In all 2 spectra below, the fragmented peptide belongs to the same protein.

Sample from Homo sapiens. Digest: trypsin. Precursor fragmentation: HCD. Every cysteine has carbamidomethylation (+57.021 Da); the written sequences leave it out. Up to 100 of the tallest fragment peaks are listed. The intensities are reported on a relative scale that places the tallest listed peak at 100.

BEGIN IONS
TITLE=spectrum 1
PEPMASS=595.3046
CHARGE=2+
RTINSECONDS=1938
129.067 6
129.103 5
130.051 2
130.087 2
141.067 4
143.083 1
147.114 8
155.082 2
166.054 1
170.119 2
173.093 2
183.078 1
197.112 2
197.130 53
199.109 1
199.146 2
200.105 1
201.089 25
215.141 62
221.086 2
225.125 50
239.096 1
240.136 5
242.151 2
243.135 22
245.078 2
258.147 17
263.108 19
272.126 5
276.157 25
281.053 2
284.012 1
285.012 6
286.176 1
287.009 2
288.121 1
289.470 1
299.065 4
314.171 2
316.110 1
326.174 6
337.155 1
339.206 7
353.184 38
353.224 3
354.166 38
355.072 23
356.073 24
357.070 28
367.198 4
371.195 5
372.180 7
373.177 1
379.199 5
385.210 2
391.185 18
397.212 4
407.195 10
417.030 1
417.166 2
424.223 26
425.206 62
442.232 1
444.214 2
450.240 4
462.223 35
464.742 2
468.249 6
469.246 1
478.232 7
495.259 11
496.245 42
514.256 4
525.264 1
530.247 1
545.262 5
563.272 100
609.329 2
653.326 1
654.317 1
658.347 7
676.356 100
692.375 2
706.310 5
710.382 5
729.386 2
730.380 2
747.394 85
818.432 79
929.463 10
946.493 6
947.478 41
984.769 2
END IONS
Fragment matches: 147.11 [y1]; 276.16 [y2]; 391.19 [y3]; 462.22 [y4]; 563.27 [y5]; 676.36 [y6]; 747.39 [y7]; 818.43 [y8]; 947.48 [y9]; 243.14 [b2]; 372.18 [b3]; 514.26 [b5]; 129.10 [y1-H2O]; 130.09 [y1-NH3]; 258.15 [y2-H2O]; 373.18 [y3-H2O]; 444.21 [y4-H2O]; 545.26 [y5-H2O]; 658.35 [y6-H2O]; 729.39 [y7-H2O]; 929.46 [y9-H2O]; 225.13 [b2-H2O]; 354.17 [b3-H2O]; 425.21 [b4-H2O]; 496.25 [b5-H2O]; 609.33 [b6-H2O]; 710.38 [b7-H2O]; 215.14 [a2]; 143.08 [internal-AA]; 155.08 [internal-TA-H2O]; 173.09 [internal-TA]; 201.09 [internal-Q[Deamidated]A]; 245.08 [internal-DE]; 272.13 [internal-Q[Deamidated]AA]; 286.18 [internal-ALT]; 288.12 [internal-TAD]; 385.21 [internal-LQ[Deamidated]AA]; 417.17 [internal-TADE]
Candidate sequences:
- ELQ[Deamidated]AALTADEK	99%

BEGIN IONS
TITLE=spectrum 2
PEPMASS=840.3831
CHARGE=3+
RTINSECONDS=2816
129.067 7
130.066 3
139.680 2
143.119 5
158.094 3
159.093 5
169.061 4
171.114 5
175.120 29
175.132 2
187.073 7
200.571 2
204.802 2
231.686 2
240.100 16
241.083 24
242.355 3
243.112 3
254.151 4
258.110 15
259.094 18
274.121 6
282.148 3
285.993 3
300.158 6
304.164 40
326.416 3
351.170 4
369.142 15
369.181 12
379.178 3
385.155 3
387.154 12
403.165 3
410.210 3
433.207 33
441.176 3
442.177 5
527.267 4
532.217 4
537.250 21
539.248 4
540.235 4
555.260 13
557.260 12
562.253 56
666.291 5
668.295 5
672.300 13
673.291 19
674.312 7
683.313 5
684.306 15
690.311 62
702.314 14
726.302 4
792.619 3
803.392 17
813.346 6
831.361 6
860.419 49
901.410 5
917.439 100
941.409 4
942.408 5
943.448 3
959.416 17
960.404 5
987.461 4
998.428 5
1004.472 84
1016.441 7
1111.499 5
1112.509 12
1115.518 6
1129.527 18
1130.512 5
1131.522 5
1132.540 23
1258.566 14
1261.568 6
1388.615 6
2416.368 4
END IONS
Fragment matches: 175.12 [y1]; 304.16 [y2]; 433.21 [y3]; 562.25 [y4]; 690.31 [y5]; 803.39 [y6]; 860.42 [y7]; 917.44 [y8]; 1004.47 [y9]; 1132.54 [y10]; 1261.57 [y11]; 187.07 [b2]; 300.16 [b3]; 702.31 [b6]; 831.36 [b7]; 959.42 [b8]; 1016.44 [b9]; 1129.53 [b10]; 1258.57 [b11]; 158.09 [y1-NH3]; 672.30 [y5-H2O]; 169.06 [b2-H2O]; 282.15 [b3-H2O]; 369.18 [b4-H2O]; 555.26 [b5-H2O]; 684.31 [b6-H2O]; 813.35 [b7-H2O]; 941.41 [b8-H2O]; 998.43 [b9-H2O]; 143.12 [internal-GL-CO]; 171.11 [internal-GL]; 240.10 [internal-EQ-H2O]; 241.08 [internal-EE-H2O]; 258.11 [internal-EQ]; 259.09 [internal-EE]; 274.12 [internal-SW]; 369.14 [internal-EEQ-H2O]; 385.16 [internal-SWE-H2O]; 387.15 [internal-EEQ]; 403.17 [internal-SWE]; 159.09 [immonium W]
Candidate sequences:
- EGLSWEEQGLEEQSGGLQEEER	99%

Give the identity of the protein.
Dynein axonemal assembly factor 19 (DNAAF19, Q8IW40).

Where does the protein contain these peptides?
ELQAALTADEK (15-25), EGLSWEEQGLEEQSGGLQEEER (209-230).

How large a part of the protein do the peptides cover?
They cover 33 of 242 residues (14%).